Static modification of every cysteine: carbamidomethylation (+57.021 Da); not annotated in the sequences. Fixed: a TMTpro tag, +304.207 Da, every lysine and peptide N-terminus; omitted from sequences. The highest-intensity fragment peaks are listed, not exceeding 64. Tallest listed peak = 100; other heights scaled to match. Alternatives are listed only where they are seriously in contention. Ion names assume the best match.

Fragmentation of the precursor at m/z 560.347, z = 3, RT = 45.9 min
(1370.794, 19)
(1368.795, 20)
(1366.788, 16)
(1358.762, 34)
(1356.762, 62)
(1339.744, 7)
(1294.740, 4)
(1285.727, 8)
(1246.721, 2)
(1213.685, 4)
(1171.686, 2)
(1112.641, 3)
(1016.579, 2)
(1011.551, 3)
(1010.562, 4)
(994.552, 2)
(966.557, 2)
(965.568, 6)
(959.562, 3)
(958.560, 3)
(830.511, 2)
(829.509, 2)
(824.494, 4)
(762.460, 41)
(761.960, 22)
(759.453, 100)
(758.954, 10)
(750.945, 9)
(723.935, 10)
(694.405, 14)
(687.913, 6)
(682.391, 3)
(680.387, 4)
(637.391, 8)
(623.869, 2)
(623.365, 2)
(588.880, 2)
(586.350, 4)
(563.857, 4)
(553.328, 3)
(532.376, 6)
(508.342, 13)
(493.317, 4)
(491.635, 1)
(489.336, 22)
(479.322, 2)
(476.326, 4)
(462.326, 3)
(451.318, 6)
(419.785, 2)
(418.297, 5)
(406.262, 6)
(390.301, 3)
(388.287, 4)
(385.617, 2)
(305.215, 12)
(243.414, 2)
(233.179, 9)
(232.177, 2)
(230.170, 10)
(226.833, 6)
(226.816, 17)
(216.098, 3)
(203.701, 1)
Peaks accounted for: y1 +K at 451.32; y2 +G at 508.34; y3 +E at 637.39; y4 +G at 694.41; y5 2+ +K at 563.86; b1 +T at 406.26; b2 +F at 553.33; b3 2+ +K at 493.32; b5 +GE at 1171.69; b5 2+ at 586.35; whole tag at 305.22
Peptide: TFKGEGK
Certainty: probable, 90%
Mods: only the fixed ones
Cleavages seen: 6 of 6
Species: Bdellovibrio bacteriovorus
Measured neutral mass: 1678.019 Da
Residues the ladder does not order: none

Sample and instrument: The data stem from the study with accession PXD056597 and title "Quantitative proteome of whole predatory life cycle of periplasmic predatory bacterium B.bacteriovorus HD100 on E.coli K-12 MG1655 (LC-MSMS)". Biological source: Bdellovibrio bacteriovorus HD100. The sample: strain: HD100 and K-12 MG1655; material: cell pellet; genotype: wild type; medium: Ca/HEPES buffer. Proteins were proteolysed with trypsin. Tandem mass spectra were obtained on Orbitrap Fusion Lumos.